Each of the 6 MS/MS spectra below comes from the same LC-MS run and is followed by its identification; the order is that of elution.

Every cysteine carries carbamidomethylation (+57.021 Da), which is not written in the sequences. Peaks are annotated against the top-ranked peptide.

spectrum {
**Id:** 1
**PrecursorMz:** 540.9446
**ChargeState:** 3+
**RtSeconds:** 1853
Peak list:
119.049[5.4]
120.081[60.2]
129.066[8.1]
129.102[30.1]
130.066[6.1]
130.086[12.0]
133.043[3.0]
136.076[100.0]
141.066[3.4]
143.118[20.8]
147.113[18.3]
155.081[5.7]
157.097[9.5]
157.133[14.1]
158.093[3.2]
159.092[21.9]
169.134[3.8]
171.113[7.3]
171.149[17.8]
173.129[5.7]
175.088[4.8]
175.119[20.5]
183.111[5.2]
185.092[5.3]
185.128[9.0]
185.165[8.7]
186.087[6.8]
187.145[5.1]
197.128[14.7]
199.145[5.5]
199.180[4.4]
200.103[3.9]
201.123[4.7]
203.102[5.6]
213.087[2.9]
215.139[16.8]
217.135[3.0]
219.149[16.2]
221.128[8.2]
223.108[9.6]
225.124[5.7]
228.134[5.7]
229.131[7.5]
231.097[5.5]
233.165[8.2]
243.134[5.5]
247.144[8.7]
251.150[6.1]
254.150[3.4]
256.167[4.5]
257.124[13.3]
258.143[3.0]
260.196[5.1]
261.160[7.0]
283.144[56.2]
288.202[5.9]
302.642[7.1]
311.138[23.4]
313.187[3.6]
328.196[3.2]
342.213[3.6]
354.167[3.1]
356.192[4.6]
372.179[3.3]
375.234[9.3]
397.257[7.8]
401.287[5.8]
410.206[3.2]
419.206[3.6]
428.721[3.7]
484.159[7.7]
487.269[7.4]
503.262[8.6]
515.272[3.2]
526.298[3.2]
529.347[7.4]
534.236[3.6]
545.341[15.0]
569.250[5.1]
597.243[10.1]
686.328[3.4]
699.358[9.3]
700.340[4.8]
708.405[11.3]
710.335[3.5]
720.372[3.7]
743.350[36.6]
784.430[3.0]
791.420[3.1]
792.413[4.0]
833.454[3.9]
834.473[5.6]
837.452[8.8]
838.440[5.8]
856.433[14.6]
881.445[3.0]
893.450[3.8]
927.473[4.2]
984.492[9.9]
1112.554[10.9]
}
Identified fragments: {"y1 +K": 147.113, "y2 +L": 260.196, "y3 +H": 397.257, "y4 +E": 526.298, "y5 +C": 686.328, "y6 +G": 743.350, "y6^2+": 372.179, "y7 +I": 856.433, "y7^2+": 428.721, "y8 +A": 927.473, "y9 +G": 984.492, "y11 +GA": 1112.554, "b2 +YF": 311.138, "b3 +V": 410.206, "y1-H2O": 129.102, "y1-NH3": 130.086, "y14-H2O^2+": 720.372, "a2": 283.144, "int(GAG)": 186.087, "int(AGA)": 200.103, "int(VGA)": 228.134, "int(VVG)": 256.167, "int(GAGA)": 257.124, "int(AGAI)": 313.187, "int(GCEH)": 484.159, "immonium F": 120.081, "immonium C(cam)": 133.043, "immonium Y": 136.076}
Candidate: YFVVGAGAIGCEHLK (99%)
Elemental formula: C74H113N19O20S
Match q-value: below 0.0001
Protein match: E1 ubiquitin-activating enzyme (EmuJ_000711500, A0A068Y8K3)

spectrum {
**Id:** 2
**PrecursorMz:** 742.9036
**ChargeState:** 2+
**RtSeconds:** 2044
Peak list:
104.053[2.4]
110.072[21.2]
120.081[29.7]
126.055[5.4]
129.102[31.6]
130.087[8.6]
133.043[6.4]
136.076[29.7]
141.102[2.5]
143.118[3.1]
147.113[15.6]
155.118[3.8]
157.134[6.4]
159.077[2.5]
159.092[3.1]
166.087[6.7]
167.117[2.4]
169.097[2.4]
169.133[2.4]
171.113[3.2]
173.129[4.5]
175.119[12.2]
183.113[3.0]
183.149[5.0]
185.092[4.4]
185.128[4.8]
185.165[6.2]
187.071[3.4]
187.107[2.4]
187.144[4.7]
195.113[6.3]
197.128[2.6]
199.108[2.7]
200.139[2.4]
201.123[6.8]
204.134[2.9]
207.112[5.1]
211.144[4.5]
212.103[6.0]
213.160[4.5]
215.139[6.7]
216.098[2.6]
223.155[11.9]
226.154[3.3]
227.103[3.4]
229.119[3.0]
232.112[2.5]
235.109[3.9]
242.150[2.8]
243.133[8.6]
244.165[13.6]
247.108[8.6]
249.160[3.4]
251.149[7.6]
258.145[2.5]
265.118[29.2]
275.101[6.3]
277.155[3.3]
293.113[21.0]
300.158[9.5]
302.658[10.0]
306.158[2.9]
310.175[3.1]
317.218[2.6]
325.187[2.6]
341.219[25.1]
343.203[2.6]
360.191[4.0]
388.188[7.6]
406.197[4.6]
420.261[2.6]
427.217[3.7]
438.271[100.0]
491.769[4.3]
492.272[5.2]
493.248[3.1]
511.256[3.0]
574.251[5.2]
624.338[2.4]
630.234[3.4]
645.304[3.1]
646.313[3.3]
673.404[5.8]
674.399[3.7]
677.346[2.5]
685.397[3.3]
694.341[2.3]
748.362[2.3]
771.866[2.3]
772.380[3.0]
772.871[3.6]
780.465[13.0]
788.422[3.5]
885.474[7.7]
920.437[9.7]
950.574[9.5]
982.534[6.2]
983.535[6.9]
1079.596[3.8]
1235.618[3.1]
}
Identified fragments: {"y1 +K": 147.113, "y2 +P": 244.165, "y3 +P": 341.219, "y4 +P": 438.271, "y8": 780.465, "y10 +GL": 950.574, "b2 +EY": 293.113, "b3 +L": 406.197, "y1-H2O": 129.102, "y1-NH3": 130.087, "y2-H2O": 226.154, "y4-H2O": 420.261, "b2-H2O": 275.101, "b3-H2O": 388.188, "b5-H2O": 574.251, "a2": 265.118, "int(LGA)": 242.150, "int(LEG)": 300.158, "immonium Y": 136.076}
Candidate: EYLEGLGATIPPPK (99%)
Elemental formula: C69H109N15O21
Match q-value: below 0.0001
Protein match: Mitochondrial import receptor subunit tom34 (EmuJ_000887500, A0A068Y8X6)

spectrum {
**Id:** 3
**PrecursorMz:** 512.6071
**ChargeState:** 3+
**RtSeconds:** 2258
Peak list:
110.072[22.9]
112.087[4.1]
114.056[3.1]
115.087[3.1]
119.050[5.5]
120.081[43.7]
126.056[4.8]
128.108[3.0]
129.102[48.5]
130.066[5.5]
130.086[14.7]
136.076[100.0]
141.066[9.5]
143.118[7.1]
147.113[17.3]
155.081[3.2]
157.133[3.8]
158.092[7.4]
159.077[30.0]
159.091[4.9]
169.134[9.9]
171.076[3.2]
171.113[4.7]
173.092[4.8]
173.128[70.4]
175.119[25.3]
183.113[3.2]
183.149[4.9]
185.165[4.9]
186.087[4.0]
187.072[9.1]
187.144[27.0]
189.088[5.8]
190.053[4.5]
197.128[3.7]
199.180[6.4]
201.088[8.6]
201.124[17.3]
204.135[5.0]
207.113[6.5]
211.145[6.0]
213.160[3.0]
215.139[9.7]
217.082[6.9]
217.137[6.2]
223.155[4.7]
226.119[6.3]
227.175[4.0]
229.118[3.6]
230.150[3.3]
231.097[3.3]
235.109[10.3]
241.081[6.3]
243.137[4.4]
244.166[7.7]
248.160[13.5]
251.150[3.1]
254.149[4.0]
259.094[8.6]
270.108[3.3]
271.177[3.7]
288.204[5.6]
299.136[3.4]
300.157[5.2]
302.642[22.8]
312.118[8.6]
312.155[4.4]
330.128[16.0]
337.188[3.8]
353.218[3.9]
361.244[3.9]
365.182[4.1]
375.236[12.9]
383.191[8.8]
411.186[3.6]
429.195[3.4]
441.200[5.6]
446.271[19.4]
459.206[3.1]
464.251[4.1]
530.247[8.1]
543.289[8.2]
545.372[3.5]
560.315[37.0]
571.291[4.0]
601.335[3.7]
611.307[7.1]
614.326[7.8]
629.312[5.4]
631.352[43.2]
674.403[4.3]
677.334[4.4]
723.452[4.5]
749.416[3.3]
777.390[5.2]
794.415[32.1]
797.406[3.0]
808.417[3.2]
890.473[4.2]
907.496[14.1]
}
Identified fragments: {"y1 +R": 175.119, "y2 +L": 288.204, "y3 +S": 375.236, "y4 +A": 446.271, "y5 +N": 560.315, "y6 +A": 631.352, "y7 +Y": 794.415, "y8 +L": 907.496, "b2 +SI": 201.124, "b4 +EE": 459.206, "b5 +A": 530.247, "b6 +V": 629.312, "y1-NH3": 158.092, "y2-NH3": 271.177, "y5-NH3": 543.289, "y6-NH3": 614.326, "y7-NH3": 777.390, "y8-NH3": 890.473, "b2-H2O": 183.113, "b3-H2O": 312.155, "b4-H2O": 441.200, "b6-H2O": 611.307, "a2": 173.128, "int(AS-H2O)": 141.066, "int(AV-CO)": 143.118, "int(AS)": 159.077, "int(AV)": 171.113, "int(EA-CO)": 173.092, "int(VL-CO)": 185.165, "int(AN)": 186.087, "int(EA)": 201.088, "int(YA-CO)": 207.113, "int(VL)": 213.160, "int(EE-CO)": 231.097, "int(YA)": 235.109, "int(EE-H2O)": 241.081, "int(EE)": 259.094, "int(EAV)": 300.157, "int(EEA-H2O)": 312.118, "int(EEA)": 330.128, "int(EEAV)": 429.195, "immonium R-NH3": 112.087, "immonium Y": 136.076}
Candidate: SIEEAVLYANASLR (99%)
Elemental formula: C67H110N18O23
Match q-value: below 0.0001
Protein match: Glutathione synthetase (EmuJ_000700600, A0A068YBB2)

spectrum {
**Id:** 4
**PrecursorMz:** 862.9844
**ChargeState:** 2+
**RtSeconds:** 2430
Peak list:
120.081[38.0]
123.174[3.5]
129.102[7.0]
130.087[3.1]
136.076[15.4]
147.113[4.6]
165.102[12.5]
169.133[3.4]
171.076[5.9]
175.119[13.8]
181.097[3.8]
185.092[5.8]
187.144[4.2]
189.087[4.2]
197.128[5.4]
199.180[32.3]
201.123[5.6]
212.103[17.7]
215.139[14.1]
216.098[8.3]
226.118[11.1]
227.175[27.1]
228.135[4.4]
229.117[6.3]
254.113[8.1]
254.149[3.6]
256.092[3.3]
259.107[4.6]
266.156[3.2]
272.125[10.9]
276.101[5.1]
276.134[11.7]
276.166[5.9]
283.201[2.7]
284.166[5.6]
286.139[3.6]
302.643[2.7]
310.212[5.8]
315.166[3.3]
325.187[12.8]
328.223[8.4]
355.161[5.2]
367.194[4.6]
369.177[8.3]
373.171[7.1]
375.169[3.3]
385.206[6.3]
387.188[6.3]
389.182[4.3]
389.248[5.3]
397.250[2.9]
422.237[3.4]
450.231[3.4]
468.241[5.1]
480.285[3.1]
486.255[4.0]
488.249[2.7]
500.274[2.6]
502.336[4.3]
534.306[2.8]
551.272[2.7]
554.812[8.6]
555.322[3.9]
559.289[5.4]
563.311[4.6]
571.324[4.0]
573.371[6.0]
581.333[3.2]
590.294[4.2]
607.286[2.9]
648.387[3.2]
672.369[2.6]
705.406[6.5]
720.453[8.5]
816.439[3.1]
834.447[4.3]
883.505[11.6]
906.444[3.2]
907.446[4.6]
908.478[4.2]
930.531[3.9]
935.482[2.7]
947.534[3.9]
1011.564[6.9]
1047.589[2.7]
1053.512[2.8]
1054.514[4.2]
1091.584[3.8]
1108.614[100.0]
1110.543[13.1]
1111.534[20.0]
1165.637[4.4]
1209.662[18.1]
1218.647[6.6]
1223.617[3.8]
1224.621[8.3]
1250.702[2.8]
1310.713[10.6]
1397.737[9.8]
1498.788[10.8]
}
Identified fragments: {"y1 +R": 175.119, "y2 +T": 276.166, "y3 +I": 389.248, "y4 +L": 502.336, "y5 +A": 573.371, "y7 +YF": 883.505, "y8 +Q": 1011.564, "y9 +P": 1108.614, "y9^2+": 554.812, "y10 +T": 1209.662, "y11 +T": 1310.713, "y12 +S": 1397.737, "y13 +T": 1498.788, "b2 +IL": 227.175, "b3 +T": 328.223, "b11": 1223.617, "y9-NH3": 1091.584, "b3-H2O": 310.212, "a2": 199.180, "int(TS-H2O)": 171.076, "int(LT-CO)": 187.144, "int(TS)": 189.087, "int(LT-H2O)": 197.128, "int(LT)": 215.139, "int(PQ)": 226.118, "int(STTP)": 387.188, "int(PQY)": 389.182, "int(PQYFA)": 607.286, "immonium F": 120.081, "immonium Y": 136.076}
Candidate: ILTSTTPQYFALITR (99%)
Elemental formula: C80H129N19O23
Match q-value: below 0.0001
Protein match: Ankyrin (A0A068Y9K1)

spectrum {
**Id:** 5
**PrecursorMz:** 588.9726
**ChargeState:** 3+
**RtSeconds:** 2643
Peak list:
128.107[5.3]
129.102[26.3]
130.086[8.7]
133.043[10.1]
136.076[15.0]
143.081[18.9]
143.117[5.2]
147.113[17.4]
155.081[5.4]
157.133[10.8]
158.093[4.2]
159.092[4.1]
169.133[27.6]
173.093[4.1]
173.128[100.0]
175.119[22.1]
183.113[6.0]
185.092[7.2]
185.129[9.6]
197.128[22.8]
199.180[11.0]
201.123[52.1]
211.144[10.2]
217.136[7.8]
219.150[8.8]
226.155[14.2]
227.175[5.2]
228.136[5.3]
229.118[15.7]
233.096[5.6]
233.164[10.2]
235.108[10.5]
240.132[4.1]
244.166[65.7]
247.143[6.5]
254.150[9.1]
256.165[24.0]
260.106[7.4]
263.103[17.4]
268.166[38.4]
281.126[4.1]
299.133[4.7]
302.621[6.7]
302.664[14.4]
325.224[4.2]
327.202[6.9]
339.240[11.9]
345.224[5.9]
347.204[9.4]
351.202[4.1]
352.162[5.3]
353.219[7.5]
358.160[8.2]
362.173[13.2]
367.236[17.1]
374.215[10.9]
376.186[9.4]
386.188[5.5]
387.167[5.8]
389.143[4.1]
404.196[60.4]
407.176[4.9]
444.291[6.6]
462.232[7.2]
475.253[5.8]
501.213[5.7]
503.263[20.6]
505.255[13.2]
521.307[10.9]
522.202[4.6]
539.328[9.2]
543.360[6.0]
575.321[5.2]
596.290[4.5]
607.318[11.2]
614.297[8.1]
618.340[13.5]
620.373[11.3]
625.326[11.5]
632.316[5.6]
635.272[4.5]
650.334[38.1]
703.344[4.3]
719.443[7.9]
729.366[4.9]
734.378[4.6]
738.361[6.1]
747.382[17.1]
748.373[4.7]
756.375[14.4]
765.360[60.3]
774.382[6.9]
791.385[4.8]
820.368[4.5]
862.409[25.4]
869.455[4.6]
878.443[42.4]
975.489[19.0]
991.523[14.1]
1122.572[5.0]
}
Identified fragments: {"y1 +K": 147.113, "y2 +P": 244.166, "y3 +C": 404.196, "y4 +V": 503.263, "y5 +F": 650.334, "y6 +D": 765.360, "y7 +I": 878.443, "y8 +I": 991.523, "y9 +M": 1122.572, "b2 +AA": 143.081, "b3 +L": 256.165, "b4 +A": 327.202, "b9": 774.382, "y1-H2O": 129.102, "y1-NH3": 130.086, "y2-H2O": 226.155, "y3-H2O": 386.188, "y3-NH3": 387.167, "b8-H2O": 625.326, "b9-H2O": 756.375, "b10-H2O": 869.455, "int(DFV)": 362.173, "int(IDF)": 376.186, "int(FVC)": 407.176, "int(IDFV)": 475.253, "int(DFVC)": 522.202, "immonium C(cam)": 133.043}
Candidate: AALAGGTTMIIDFVCPK (99%)
Elemental formula: C78H129N19O23S2
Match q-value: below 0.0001
Protein match: dihydropyrimidinase (EmuJ_000953400, A0A068YBB3)

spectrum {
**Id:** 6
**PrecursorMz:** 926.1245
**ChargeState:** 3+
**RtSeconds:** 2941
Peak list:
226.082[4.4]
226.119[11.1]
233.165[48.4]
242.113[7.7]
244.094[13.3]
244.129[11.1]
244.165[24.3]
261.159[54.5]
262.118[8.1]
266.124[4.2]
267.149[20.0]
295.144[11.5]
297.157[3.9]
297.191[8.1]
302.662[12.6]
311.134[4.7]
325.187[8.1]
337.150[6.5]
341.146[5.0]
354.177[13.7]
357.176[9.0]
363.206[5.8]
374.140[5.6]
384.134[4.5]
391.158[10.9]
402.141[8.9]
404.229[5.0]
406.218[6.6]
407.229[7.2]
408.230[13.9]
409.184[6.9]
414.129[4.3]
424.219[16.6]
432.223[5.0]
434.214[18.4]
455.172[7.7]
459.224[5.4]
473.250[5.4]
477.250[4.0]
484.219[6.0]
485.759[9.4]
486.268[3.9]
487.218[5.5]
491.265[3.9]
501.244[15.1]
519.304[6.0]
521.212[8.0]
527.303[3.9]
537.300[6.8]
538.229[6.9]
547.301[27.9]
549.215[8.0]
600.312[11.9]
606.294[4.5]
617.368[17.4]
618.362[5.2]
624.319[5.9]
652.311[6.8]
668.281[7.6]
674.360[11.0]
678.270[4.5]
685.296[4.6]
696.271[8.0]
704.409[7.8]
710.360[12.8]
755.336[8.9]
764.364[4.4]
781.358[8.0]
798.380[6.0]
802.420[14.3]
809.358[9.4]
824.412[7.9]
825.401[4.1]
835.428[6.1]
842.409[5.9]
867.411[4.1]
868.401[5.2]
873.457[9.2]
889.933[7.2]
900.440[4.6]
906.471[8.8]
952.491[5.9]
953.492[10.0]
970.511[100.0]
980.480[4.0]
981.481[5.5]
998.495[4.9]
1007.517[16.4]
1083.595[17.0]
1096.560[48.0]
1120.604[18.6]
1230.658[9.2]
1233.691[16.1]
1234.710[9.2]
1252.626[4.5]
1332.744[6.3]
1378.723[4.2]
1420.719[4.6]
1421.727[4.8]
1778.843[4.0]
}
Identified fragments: {"y3 +YNK": 424.219, "y4 +I": 537.300, "y5 +H": 674.360, "y7 +GA": 802.420, "y8 +A": 873.457, "y9 +P": 970.511, "y9^2+": 485.759, "y10 +L": 1083.595, "y11 +F": 1230.658, "y16": 1778.843, "y16^2+": 889.933, "b2 +LF": 261.159, "b3 +F": 408.230, "b6 +FNE": 798.380, "b8 +LS": 998.495, "y2-NH3": 244.129, "y9-NH3": 953.492, "y9-NH3^2+": 477.250, "b5-NH3": 652.311, "b6-NH3": 781.358, "b8-H2O": 980.480, "b8-NH3": 981.481, "a2": 233.165, "int(PAG)": 226.119, "int(SPG)": 242.113, "int(GAH)": 266.124, "int(PAGA)": 297.157, "int(NEL)": 357.176, "int(FNE)": 391.158, "int(PGSC)": 402.141, "int(FFN)": 409.184, "int(PAGAH)": 434.214, "int(CFF)": 455.172, "int(FFNE)": 538.229, "int(PAGAHI)": 547.301, "int(PGSCF)": 549.215}
Candidate: LFFFNELSPGSCFFLPAGAHIYNK (99%)
Elemental formula: C134H186N30O33S
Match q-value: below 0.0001
Protein match: threonine--tRNA ligase (EmuJ_000375800, A0A068Y0I8)

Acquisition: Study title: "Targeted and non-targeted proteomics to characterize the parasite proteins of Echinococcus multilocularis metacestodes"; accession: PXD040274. The sample under study is from Echinococcus multilocularis. The study characterises the proteome of in vitro grown Echinococcus multilocularis metacestodes, comparing vesicle tissue, vesicle fluid and conditioned culture medium, plus vesicle fluid from infected mice, and uses targeted proteomics to follow uptake of HA-tagged antigen B subunits. The sample: material: metacestode vesicle tissue; method: nanoLC C18, Q Exactive, data-dependent label-free. Proteins were cut into peptides with trypsin. Fragmentation by HCD.